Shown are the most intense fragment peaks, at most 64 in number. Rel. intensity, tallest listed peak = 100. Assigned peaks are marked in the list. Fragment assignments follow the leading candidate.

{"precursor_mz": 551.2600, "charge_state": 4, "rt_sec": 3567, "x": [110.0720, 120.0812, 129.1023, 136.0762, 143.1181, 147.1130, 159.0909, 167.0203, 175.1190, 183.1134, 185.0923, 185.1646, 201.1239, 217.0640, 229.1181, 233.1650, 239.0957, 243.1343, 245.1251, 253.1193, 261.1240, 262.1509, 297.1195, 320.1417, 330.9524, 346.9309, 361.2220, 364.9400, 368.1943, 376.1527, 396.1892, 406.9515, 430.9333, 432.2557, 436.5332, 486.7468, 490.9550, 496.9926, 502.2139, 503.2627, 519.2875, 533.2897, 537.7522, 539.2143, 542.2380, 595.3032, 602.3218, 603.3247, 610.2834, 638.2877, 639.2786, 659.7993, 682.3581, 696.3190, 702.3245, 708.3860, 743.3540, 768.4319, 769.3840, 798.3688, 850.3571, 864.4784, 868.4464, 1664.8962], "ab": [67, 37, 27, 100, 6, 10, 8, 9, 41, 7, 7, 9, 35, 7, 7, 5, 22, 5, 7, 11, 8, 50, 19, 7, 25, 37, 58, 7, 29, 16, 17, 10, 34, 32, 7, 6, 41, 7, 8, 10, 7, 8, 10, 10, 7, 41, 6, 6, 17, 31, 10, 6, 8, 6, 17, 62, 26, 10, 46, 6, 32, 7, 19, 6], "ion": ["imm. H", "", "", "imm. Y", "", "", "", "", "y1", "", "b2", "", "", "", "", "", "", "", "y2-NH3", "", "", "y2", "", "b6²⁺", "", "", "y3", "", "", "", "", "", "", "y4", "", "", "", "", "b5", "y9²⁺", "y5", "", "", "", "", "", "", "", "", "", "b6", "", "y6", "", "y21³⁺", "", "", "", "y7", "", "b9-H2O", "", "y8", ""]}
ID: PSSTEHASASANGHVSYSAVSR
Confidence: firm, 99%
Not ruled out: nothing close
Theoretical neutral mass: 2201.0097 Da; Error: +0.5 ppm; Share of listed intensity explained: 42%; Source protein: Poliovirus receptor (PVR, P15151); Residues: 382-403; Precursor neutral mass: 2201.011 Da; Residues whose order the peaks leave open: S3-E5, A7-G13

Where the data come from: Source species: Homo sapiens. The data were collected using HCD fragmentation.